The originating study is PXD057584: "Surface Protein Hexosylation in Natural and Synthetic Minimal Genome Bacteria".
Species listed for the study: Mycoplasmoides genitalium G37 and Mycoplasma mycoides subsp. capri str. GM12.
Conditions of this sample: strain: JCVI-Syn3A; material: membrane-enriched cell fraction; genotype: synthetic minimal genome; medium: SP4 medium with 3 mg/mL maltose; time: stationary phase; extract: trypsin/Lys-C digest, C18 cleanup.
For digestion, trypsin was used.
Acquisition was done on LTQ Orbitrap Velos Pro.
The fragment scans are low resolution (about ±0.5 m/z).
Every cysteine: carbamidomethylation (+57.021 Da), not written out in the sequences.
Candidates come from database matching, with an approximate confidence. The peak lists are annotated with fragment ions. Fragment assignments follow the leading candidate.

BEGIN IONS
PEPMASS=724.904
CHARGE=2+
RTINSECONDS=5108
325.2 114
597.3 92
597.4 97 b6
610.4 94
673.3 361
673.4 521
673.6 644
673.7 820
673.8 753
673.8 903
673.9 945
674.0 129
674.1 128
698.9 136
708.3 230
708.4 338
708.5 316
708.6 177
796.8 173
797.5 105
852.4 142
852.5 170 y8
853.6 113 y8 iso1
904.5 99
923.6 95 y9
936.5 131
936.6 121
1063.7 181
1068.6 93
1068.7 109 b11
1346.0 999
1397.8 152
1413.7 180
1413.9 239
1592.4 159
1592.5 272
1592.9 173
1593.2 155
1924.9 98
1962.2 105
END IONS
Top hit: AVIELAGISDVYAK, probability 60%